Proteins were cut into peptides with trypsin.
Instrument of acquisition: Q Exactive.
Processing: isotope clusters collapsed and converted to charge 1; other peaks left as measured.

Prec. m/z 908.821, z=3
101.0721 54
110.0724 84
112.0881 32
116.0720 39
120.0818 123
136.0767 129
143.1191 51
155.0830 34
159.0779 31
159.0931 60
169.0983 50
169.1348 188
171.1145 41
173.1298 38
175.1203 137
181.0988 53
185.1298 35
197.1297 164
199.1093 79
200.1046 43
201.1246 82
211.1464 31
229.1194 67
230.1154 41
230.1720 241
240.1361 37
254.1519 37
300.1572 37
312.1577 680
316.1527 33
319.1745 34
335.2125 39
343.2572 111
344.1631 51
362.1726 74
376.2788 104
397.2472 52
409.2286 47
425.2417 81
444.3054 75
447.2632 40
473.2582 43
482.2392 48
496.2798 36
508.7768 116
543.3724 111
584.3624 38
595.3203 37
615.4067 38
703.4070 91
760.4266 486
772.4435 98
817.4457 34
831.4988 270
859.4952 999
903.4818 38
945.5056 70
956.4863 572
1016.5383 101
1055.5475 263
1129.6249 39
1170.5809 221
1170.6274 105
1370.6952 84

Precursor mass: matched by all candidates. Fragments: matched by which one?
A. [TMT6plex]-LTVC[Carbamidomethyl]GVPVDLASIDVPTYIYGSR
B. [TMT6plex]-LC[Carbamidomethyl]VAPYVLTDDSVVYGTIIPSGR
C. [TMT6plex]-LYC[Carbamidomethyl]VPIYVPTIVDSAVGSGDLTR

It's A: [TMT6plex]-LTVC[Carbamidomethyl]GVPVDLASIDVPTYIYGSR.

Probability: 99%
Identified fragments:
- y(1), 175.1203
- y(3), 319.1745
- y(4), 482.2392
- y(5), 595.3203
- y(8), 956.4863
- y(9), 1055.5475
- y(10), 1170.5809
- y(12), 1370.6952
- b(1), 343.2572
- b(2), 444.3054
- b(3), 543.3724
- b(4), 703.4070
- b(5), 760.4266
- b(6), 859.4952
- b(9), 1170.6274
- a(6), 831.4988
- int(AS), 159.0779
- int(VP-CO), 169.1348
- int(PT-CO), 171.1145
- int(TV-CO), 173.1298
- int(PT-H2O), 181.0988
- int(LA), 185.1298
- int(VP), 197.1297
- int(PT), 199.1093
- int(TV), 201.1246
- int(DL), 229.1194
- int(GVP), 254.1519
- int(DLA), 300.1572
- int(PVD), 312.1577
- int(SID), 316.1527
- int(PTY-H2O), 344.1631
- int(PTY), 362.1726
- int(PVDL), 425.2417
- int(PVDLA), 496.2798
- imm R-NH3, 112.0881
- imm Y, 136.0767
- tag ion, 230.1720